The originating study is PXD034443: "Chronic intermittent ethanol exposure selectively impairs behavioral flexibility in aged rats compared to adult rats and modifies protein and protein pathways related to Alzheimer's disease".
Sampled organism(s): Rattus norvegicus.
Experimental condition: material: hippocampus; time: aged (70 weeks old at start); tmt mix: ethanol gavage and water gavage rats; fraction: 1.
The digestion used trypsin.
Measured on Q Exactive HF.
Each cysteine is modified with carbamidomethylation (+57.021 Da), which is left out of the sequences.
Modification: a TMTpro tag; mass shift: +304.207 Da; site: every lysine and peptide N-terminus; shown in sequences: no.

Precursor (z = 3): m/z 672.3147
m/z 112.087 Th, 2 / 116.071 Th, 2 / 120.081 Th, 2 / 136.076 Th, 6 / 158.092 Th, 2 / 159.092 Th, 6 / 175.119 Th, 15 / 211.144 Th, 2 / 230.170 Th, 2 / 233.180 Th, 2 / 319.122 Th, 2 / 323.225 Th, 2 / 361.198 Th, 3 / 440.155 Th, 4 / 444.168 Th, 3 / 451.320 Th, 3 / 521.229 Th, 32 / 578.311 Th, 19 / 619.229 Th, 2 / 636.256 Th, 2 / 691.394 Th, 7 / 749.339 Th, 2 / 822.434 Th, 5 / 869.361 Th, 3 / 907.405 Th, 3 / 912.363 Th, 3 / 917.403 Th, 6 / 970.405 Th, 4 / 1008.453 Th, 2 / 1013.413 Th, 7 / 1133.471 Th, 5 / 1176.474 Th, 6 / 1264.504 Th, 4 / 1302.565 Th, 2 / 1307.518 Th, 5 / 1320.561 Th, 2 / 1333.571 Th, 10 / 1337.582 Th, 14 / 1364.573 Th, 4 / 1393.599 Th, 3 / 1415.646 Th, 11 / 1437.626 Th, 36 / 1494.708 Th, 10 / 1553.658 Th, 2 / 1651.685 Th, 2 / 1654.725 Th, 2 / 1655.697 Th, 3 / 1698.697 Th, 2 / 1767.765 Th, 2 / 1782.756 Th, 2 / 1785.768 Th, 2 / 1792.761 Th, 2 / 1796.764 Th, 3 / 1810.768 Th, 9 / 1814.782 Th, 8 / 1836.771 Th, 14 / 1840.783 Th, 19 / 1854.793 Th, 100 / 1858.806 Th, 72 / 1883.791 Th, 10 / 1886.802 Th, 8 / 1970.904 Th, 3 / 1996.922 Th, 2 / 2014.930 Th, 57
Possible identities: not identified
Neutral mass: 2013.922 Da